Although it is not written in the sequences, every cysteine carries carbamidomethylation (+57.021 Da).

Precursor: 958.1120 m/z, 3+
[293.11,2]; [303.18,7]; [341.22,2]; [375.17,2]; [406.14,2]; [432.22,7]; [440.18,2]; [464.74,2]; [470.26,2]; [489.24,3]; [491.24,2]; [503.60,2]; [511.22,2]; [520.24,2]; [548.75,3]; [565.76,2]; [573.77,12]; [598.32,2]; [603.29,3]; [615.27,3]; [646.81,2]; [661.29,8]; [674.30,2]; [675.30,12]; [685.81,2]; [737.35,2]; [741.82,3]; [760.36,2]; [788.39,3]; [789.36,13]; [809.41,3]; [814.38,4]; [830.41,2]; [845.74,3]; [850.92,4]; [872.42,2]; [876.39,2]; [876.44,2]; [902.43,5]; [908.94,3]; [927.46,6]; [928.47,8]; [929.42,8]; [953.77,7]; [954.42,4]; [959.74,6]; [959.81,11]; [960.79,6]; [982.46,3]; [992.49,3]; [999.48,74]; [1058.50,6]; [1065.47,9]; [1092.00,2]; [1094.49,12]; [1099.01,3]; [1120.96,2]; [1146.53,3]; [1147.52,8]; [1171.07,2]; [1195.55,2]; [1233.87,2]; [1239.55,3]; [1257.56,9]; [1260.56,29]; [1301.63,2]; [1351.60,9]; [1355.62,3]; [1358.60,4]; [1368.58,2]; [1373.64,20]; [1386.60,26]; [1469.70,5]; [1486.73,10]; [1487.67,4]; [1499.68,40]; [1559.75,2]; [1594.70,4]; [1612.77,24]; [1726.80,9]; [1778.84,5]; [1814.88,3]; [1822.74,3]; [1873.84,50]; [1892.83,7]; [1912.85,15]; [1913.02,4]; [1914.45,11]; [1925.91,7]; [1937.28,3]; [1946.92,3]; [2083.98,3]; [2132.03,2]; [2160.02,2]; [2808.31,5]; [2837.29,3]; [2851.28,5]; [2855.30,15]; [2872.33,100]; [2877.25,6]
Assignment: (+27.99)-FNKDQQSAFYEILNM(+15.99)PNLNEEQR
How sure: 70%
Explained peaks: y2 = 303.18; internal-ILN = 341.22; internal-LNM(+15.99) = 375.17; y3 = 432.22; internal-FYE = 440.18; internal-EILN = 470.26; y8-H2O(2+) = 491.24; internal-AFYE = 511.22; y9(2+) = 573.77; b5 = 661.29; y5 = 675.30; b12-NH3(2+) = 741.82; y6 = 788.39; b6 = 789.36; b7 = 876.39; y7 = 902.43; b8-H2O = 929.42; y8-NH3 = 982.46; y8 = 999.48; b9 = 1094.49; y9 = 1146.53; b19-H2O(2+) = 1147.52; b10-H2O = 1239.55; b10 = 1257.56; y10 = 1260.56; y11-H2O = 1355.62; a11 = 1358.60; b11-H2O = 1368.58; y11 = 1373.64; b11 = 1386.60; y12-NH3 = 1469.70; y12 = 1486.73; b12 = 1499.68; b13 = 1612.77; b14 = 1726.80; y14 = 1778.84; b15 = 1873.84; y15 = 1925.91; y17 = 2083.98; p = 2872.33

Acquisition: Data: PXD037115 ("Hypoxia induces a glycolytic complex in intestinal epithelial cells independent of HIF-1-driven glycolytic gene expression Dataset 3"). Taxon: Homo sapiens. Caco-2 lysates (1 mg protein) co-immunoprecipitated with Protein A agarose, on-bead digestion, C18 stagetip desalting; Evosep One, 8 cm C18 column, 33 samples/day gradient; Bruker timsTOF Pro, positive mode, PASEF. The sample: strain: Caco-2; material: cells. The sample was digested using trypsin. The peak lists were processed by MaxQuant, which moves fragments of known charge to their 1+ m/z.